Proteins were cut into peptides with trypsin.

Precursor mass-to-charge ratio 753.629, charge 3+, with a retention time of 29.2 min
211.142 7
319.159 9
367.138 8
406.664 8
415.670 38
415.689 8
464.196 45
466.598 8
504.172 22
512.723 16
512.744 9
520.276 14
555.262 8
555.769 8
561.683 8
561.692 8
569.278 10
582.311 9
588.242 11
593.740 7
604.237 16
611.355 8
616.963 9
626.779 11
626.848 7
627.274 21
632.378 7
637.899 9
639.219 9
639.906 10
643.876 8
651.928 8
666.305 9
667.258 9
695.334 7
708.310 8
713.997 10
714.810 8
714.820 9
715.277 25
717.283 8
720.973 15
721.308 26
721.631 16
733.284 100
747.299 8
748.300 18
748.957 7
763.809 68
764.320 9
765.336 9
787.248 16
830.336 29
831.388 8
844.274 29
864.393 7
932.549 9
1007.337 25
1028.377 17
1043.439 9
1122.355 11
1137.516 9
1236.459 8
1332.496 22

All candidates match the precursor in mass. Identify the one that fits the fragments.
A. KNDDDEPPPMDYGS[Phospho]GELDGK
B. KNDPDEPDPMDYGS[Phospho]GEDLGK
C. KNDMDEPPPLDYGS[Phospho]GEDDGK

Candidate C. b and y ion matches: 3 for A, 1 for B and 21 for C.

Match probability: 90%
Competing matches: KNDMDEPPPLDY[Phospho]GSGEDDGK [10%]
Ion assignments for the first candidate: 211.14 -> int PL | 319.16 -> y3 | 367.14 -> b6²⁺ | 406.66 -> b7-H2O²⁺ | 415.67 -> b7²⁺ | 464.20 -> b8²⁺ | 504.17 -> y9²⁺ | 512.72 -> b9²⁺ | 520.28 -> int PPPLD | 561.68 -> y10²⁺ | 604.24 -> b5 | 626.78 -> b11²⁺ | 708.31 -> b12²⁺ | 714.82 -> y14-H3PO4²⁺ | 715.28 -> y13²⁺ | 720.97 -> prec-H3PO4³⁺ | 721.31 -> prec-H3PO4³⁺+i | 733.28 -> b6 | 763.81 -> y14²⁺ | 787.25 -> y7 | 830.34 -> b7 | 844.27 -> y8 | 1007.34 -> y9 | 1028.38 -> b18²⁺ | 1122.36 -> y10 | 1137.52 -> b10 | 1332.50 -> y12